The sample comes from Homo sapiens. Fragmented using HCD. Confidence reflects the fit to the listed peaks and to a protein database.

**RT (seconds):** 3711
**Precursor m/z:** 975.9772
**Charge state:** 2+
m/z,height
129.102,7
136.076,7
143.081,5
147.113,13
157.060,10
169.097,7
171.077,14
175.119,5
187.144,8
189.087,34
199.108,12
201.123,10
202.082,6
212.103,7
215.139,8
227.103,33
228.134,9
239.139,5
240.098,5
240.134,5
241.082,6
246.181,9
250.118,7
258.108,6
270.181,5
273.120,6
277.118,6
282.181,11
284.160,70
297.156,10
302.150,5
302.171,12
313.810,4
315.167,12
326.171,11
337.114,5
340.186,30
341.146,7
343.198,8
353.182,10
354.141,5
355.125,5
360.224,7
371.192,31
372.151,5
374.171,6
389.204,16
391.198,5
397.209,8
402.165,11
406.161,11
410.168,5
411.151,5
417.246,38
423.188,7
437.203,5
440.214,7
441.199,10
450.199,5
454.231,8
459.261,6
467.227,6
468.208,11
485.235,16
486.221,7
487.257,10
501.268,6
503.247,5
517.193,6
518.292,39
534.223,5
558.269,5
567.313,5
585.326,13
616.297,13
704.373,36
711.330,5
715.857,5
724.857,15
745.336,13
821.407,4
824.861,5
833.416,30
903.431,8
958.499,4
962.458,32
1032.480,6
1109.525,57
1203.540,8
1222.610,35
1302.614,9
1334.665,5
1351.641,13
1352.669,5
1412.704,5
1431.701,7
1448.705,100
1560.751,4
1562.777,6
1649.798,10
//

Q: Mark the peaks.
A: 147.113 = y1+ +K; 246.181 = y2+ +V; 360.224 = y3+ +N; 417.246 = y4+ +G; 518.292 = y5+ +T; 704.373 = y6+ +W; 833.416 = y7+ +E; 962.458 = y8+ +E; 1109.525 = y9+ +F; 1222.610 = y10+ +L; 1448.705 = y12+ +PE; 724.857 = y12++; 189.087 = b2+ +ST; 302.171 = b3+ +L; 389.204 = b4+ +S; 503.247 = b5+ +N; 129.102 = y1-H2O+; 343.198 = y3-NH3+; 501.268 = y5-NH3+; 715.857 = y12-H2O++; 171.077 = b2-H2O+; 284.160 = b3-H2O+; 371.192 = b4-H2O+; 485.235 = b5-H2O+; 486.221 = b5-NH3+; 711.330 = b7-H2O+; 187.144 = int TL-CO; 199.108 = int PE-CO; 201.123 = int LS; 202.082 = int SN; 212.103 = int NP; 215.139 = int TL; 227.103 = int PE; 273.120 = int TGN; 277.118 = int FE; 297.156 = int LSN-H2O; 315.167 = int LSN; 340.186 = int PEL; 341.146 = int NPE; 406.161 = int FEE; 454.231 = int NPEL; 487.257 = int PELF; 616.297 = int PELFE; 745.336 = int PELFEE

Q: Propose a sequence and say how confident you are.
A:
  STLSNPELFEEWTGNVK (0.99)

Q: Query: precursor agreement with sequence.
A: theoretical_mz=975.9758; error=+1.4 ppm.

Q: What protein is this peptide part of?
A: Aspartate aminotransferase, cytoplasmic (GOT1, P17174), residues 309 to 325.